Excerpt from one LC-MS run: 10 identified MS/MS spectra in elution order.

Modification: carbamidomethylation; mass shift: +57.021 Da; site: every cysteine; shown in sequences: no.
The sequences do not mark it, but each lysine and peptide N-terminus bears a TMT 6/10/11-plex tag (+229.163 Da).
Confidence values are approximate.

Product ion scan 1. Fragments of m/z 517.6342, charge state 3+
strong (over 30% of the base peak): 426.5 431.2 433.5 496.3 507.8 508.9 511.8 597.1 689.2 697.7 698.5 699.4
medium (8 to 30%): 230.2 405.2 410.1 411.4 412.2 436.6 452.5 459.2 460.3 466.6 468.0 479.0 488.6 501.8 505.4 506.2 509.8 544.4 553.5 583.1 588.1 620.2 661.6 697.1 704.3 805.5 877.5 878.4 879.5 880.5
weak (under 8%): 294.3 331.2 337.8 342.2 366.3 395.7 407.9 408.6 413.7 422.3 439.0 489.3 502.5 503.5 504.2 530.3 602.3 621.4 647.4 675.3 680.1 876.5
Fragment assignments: y6 at 620.2, y9 at 877.5, b1++ at 294.3, b2++ at 337.8, b3++ at 366.3, b5++ at 466.6, b7++ at 553.5, b8++ at 597.1, b10++ at 689.2, y3-NH3 at 342.2, y6-H2O at 602.3, b7-H2O++ at 544.4, b8-H2O++ at 588.1, prec-H2O+++ at 511.8, y6 iso1 at 621.4, y9 iso1 at 878.4
Potential peptides:
- KSGSISSSPSR - confident, 99%
Mods: only the fixed ones
Elemental formula: C59[13C]8H117N17[15N]2O22
Monoisotopic mass: 1549.8830 Da
Explained intensity: 27%
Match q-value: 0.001
Organism: Mus musculus
Precursor neutral mass: 1549.881 Da

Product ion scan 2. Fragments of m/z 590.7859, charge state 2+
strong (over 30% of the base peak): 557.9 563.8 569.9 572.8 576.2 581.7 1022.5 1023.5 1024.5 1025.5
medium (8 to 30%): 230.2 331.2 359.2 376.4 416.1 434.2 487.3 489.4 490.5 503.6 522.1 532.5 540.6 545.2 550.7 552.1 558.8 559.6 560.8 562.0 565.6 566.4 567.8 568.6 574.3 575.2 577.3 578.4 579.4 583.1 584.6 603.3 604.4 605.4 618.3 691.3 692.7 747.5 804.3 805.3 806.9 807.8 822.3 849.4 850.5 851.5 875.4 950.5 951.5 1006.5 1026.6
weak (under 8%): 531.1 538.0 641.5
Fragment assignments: y3 at 434.2, y6 at 822.3, b1 at 359.2, b2 at 487.3, b3 at 618.3, b4 at 747.5, b5 at 875.4, b6 at 1006.5, a1 at 331.2, prec-H2O++ at 581.7
Potential peptides:
- EQMEQMR - confident, 98%
Mods: only the fixed ones
Elemental formula: C44[13C]4H82N13[15N]O16S2
Monoisotopic mass: 1179.5579 Da
Explained intensity: 19%
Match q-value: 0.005
Organism: Mus musculus
Precursor neutral mass: 1179.557 Da

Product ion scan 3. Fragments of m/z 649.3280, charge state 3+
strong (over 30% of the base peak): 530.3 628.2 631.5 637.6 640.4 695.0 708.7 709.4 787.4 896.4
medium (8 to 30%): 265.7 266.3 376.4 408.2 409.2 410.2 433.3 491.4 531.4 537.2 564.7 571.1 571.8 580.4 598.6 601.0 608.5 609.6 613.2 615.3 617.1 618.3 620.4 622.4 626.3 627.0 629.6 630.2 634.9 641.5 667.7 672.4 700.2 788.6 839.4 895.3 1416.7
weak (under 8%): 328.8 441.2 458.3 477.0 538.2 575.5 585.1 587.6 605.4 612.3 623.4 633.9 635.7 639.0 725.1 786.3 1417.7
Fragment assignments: y1 at 376.4, y2 at 433.3, y3 at 530.3, y3++ at 265.7, y10++ at 580.4, b2 at 458.3, b5 at 787.4, b8++ at 564.7, b9++ at 608.5, b12 at 1416.7, b12++ at 708.7, b2-NH3 at 441.2, b4-H2O at 640.4, y10-NH3++ or y10-H2O++ at 571.8, y3 iso1 at 531.4, b4-H2O iso1 at 641.5, b12 iso1 at 1417.7
Potential peptides:
- LDEAEPEDSGGSPGK - confident, 99%
Mods: only the fixed ones
Elemental formula: C76[13C]8H134N18[15N]2O32
Monoisotopic mass: 1944.9682 Da
Explained intensity: 35%
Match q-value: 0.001
Organism: Mus musculus
Precursor neutral mass: 1944.962 Da

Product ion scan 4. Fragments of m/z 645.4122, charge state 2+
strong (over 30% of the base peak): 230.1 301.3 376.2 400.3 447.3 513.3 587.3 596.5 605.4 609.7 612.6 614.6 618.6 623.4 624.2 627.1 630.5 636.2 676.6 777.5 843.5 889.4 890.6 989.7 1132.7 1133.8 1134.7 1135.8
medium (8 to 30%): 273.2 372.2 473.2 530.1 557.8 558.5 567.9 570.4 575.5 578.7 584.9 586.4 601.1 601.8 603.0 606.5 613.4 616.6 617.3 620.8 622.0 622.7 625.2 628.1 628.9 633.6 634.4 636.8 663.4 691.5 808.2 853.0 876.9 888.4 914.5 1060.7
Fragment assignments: y1 at 376.2, y2 at 447.3, y3 at 575.5, y4 at 676.6, y5 at 777.5, y6 at 890.6, y7 at 989.7, b1 at 301.3, b2 at 400.3, b3 at 513.3, b4 at 614.6, b6 at 843.5, b7 at 914.5, y3-NH3 at 558.5, a1 at 273.2, a2 at 372.2, prec-H2O++ at 636.2
Potential peptides:
- AVLTTQAK - confident, 99%
Mods: only the fixed ones
Elemental formula: C52[13C]8H106N12[15N]2O16
Monoisotopic mass: 1288.8120 Da
Explained intensity: 38%
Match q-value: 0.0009
Organism: Mus musculus
Precursor neutral mass: 1288.810 Da

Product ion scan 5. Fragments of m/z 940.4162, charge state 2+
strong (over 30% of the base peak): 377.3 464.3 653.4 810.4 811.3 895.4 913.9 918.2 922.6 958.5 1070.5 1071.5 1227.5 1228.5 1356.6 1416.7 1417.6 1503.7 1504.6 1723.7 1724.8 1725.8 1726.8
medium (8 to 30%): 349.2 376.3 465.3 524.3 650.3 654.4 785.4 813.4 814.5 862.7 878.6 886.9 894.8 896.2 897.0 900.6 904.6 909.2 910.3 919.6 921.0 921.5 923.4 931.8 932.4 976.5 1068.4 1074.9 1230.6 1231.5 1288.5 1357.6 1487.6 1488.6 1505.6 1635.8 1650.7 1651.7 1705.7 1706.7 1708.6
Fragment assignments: y4 at 464.3, y6 at 650.3, y7 at 810.4, y10 at 1227.5, y11 at 1356.6, y12 at 1503.7, b1 at 377.3, b2 at 524.3, b3 at 653.4, b4 at 813.4, b6 at 1070.5, b7 at 1230.6, b9 at 1416.7, b10 at 1487.6, b12 at 1705.7, y3-NH3 at 376.3, a1 at 349.2, a4 at 785.4, y4 iso1 at 465.3, b3 iso1 at 654.4, b6 iso1 at 1071.5, b7 iso1 at 1231.5, y11 iso1 at 1357.6, b9 iso1 at 1417.6, b10 iso1 at 1488.6, y12 iso1 at 1504.6
Potential peptides:
- FFECQECGEAFAR - confident, 99%
Mods: only the fixed ones
Elemental formula: C79[13C]4H119N20[15N]O25S2
Monoisotopic mass: 1878.8232 Da
Explained intensity: 45%
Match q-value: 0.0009
Organism: Mus musculus
Precursor neutral mass: 1878.818 Da

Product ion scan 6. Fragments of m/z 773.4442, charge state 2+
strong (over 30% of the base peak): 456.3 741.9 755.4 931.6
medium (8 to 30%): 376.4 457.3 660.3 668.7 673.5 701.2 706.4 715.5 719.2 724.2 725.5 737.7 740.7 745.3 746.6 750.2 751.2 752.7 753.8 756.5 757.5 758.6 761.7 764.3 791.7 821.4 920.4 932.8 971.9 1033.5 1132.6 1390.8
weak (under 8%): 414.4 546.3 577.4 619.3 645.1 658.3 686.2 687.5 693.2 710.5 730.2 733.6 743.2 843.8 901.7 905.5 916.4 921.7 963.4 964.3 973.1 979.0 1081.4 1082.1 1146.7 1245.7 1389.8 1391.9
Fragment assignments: y6 at 725.5, y9 at 1132.6, y10 at 1245.7, b2 at 414.4, b3 at 577.4, b4 at 706.4, b5 at 821.4, b6 at 920.4, b7 at 1033.5, b8 at 1146.7, prec-H2O++ at 764.3
Potential peptides:
- ALYEDVILQPR - probable, 90%
Mods: only the fixed ones
Elemental formula: C68[13C]4H117N16[15N]O20
Monoisotopic mass: 1544.8765 Da
Explained intensity: 17%
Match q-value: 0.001
Organism: Mus musculus
Precursor neutral mass: 1544.874 Da

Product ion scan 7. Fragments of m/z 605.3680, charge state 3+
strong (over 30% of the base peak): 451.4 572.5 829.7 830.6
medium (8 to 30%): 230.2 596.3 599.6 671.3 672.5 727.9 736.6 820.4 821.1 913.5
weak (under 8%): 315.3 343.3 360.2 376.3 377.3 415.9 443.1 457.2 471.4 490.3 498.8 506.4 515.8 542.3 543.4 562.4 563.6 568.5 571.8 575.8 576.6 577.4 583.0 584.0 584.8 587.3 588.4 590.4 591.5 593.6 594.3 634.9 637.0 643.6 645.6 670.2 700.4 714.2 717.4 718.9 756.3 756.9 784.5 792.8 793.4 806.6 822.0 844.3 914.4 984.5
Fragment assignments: y3 at 360.2, y4 at 717.4, y6++ at 451.4, y7++ at 515.8, y8++ at 572.5, y9++ at 637.0, y11++ at 736.6, b1 at 343.3, b2 at 471.4, b3 at 542.3, b4 at 671.3, b5 at 784.5, b6 at 913.5, b6++ at 457.2, b7 at 984.5, b11++ at 820.4, y4-NH3 at 700.4, a1 at 315.3, prec-H2O+++ at 599.6, b3 iso1 at 543.4, b6 iso1 at 914.4
Potential peptides:
- LQAEIEALKGQR - confident, 99%
Mods: only the fixed ones
Elemental formula: C74[13C]8H142N20[15N]2O23
Monoisotopic mass: 1813.0827 Da
Explained intensity: 38%
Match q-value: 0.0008
Organism: Mus musculus
Precursor neutral mass: 1813.082 Da

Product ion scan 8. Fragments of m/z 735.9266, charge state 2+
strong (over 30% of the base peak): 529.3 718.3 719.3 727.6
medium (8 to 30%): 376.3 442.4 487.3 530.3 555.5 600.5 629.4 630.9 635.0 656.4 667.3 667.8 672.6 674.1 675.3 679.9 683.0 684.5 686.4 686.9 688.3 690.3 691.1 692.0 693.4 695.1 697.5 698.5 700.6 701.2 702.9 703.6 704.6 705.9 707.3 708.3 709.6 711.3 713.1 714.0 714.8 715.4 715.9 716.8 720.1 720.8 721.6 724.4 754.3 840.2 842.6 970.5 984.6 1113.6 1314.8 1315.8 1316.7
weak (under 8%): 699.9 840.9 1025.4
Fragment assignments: y5 at 629.4, y8 at 984.6, y9 at 1113.6, b2 at 487.3, b3 at 600.5, b5 at 842.6, b6 at 970.5
Potential peptides:
- QEILEQVLNR - probable, 90%
Mods: only the fixed ones
Elemental formula: C61[13C]4H112N17[15N]O20
Monoisotopic mass: 1469.8405 Da
Explained intensity: 8%
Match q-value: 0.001
Organism: Mus musculus
Precursor neutral mass: 1469.839 Da

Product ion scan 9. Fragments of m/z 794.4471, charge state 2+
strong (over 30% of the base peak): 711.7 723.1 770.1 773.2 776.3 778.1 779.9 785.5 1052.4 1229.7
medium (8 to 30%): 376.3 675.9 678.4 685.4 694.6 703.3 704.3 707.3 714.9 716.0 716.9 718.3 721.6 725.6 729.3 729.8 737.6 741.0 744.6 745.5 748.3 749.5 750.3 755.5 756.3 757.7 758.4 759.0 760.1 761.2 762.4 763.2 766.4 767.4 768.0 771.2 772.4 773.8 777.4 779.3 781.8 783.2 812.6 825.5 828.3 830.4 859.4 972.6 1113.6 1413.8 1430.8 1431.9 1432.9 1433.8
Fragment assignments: y6 at 729.3, y7 at 828.3, y11 at 1229.7, b6 at 859.4, b7 at 972.6, b11 at 1413.8, prec-H2O++ at 785.5
Potential peptides:
- ESGQEVLQSLIR - probable, 90%
Mods: only the fixed ones
Elemental formula: C65[13C]4H119N18[15N]O23
Monoisotopic mass: 1586.8831 Da
Explained intensity: 13%
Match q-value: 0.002
Organism: Mus musculus
Precursor neutral mass: 1586.880 Da

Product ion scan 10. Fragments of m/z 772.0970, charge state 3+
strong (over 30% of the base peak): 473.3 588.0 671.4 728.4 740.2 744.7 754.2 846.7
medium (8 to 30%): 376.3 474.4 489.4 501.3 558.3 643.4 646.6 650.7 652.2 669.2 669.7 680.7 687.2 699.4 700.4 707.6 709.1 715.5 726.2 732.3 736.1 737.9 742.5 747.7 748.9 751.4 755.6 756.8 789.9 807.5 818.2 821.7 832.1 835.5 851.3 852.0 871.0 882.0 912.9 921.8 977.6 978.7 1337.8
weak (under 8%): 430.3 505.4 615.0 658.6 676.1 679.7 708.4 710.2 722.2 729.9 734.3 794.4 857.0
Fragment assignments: y1 at 376.3, y2 at 505.4, y3 at 652.2, y4 at 751.4, y6 at 977.6, y6++ at 489.4, y10++ at 732.3, b5 at 851.3, b8++ at 588.0, b9 at 1337.8, b9++ at 669.7, b12++ at 832.1, y4-NH3 at 734.3, b10-H2O++ at 709.1
Potential peptides:
- EM(+15.99)VVFPLLYPEVFEK - probable, 90%
Mods: oxidation on M2
Elemental formula: C106[13C]8H174N18[15N]2O28S
Monoisotopic mass: 2313.2736 Da
Explained intensity: 21%
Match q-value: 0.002
Organism: Mus musculus
Precursor neutral mass: 2313.269 Da

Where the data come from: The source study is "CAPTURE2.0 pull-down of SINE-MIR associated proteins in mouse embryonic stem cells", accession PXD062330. Taxonomy: Mus musculus. The study asks which proteins associate with MIR (a SINE transposable element family) in mouse embryonic stem cells. Cell lines expressing biotinylated dCas9 with MIR-targeting sgRNAs were used for CAPTURE2.0 biotin pull-down, and the captured proteins were quantified by TMT-labelled mass spectrometry, with the conditions multiplexed in one run. Recorded for this sample: strain: embryonic stem cells; material: cells; extract: CAPTURE2.0 biotin pull-down (biotinylated dCas9 with MIR-targeting sgRNAs). Protease used: trypsin. The measurements used Orbitrap Eclipse as the mass spectrometer and CID for fragmentation. MS2 resolution: low (0.5 m/z tolerance).